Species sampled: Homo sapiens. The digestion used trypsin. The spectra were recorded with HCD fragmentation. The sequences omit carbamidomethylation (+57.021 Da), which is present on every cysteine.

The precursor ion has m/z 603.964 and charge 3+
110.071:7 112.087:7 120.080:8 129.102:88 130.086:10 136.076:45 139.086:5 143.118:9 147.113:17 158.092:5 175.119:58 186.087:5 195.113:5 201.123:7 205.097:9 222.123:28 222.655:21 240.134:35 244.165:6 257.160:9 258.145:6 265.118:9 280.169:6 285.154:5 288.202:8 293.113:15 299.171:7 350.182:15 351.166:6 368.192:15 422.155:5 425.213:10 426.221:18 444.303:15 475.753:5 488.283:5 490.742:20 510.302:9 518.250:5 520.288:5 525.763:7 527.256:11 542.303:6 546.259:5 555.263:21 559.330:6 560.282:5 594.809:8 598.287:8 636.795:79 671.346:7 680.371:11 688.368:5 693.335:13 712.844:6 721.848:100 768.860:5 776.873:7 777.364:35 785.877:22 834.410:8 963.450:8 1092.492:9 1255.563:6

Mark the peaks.
Imm-R-NH3 = 112.09, Imm-Y = 136.08, y1-NH3 = 158.09, y1 = 175.12, internal-QG = 186.09, b2-H2O = 222.12, y3++ = 222.66, b2 = 240.13, internal-KQ = 257.16, internal-YE-CO = 265.12, y4++ = 280.17, internal-YE = 293.11, internal-QGI = 299.17, b3-H2O = 350.18, b3-NH3 = 351.17, b3 = 368.19, internal-YEE = 422.16, b4 = 425.21, y6++ = 426.22, y3 = 444.30, y7++ = 490.74, b5-H2O = 520.29, y4-NH3 = 542.30, y8-H2O++ = 546.26, y8++ = 555.26, y4 = 559.33, parent-NH3+++ = 598.29, y9++ = 636.80, y5-NH3 = 671.35, y5 = 688.37, y10++ = 693.34, y11-H2O++ = 712.84, y11++ = 721.85, y12-H2O++ = 776.87, y12-NH3++ = 777.36, y12++ = 785.88, y6-NH3 = 834.41, y7-NH3 = 963.45, y8-NH3 = 1092.49, y9-NH3 = 1255.56

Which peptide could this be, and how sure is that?
[Gln->pyro-Glu]-QKQGIYEEYEDIRR
Match confidence: very high, 99%

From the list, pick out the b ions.
b2, b3 and b4.